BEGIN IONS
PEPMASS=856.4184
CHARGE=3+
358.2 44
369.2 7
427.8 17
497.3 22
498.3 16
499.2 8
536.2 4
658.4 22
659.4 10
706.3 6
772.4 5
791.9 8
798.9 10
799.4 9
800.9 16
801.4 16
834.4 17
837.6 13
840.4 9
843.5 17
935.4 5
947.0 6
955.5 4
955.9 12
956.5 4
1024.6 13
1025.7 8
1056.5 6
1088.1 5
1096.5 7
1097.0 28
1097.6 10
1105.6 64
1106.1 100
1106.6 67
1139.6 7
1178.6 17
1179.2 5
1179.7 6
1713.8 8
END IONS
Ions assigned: 358.2 -> y3 +PNK; 658.4 -> y6 +SNV; 427.8 -> y8 2+ +PV; 1024.6 -> y10 +GL; 1139.6 -> y11 +D; 799.4 -> y22 3+; 834.4 -> b7; 935.4 -> b8 +T; 1178.6 -> b11 +SGV; 772.4 -> b14 2+ +SYD; 800.9 -> b15 2+ +G; 1713.8 -> b16 +L; 955.9 -> b18 2+ +PV; 1056.5 -> b20 2+ +SN; 1105.6 -> b21 2+ +V; 837.6 -> y8-NH3; 791.9 -> b15-H2O 2+; 1096.5 -> b21-H2O 2+; 659.4 -> y6 13C; 1025.7 -> y10 13C
ID: ATFDHYVTSGVSYDGLPVSNVPNK
Chance of being right: 90%
Other possibilities: none
Modified residues: none | Monoisotopic mass: 2566.2340 Da | Precursor error: -0.2 ppm | Intensity explained: 47% | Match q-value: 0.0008

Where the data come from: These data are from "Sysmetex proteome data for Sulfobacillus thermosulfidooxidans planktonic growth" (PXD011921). Recorded for this sample: organism: Sulfobacillus thermosulfidooxidans; strain: DSM 9293; genome: GCF_900176145.1; material: planktonic cells. The peptides come from proteins digested with trypsin. The mass spectrometer used for acquisition was LTQ Orbitrap Elite. Expect fragment mass errors of up to 0.5 m/z.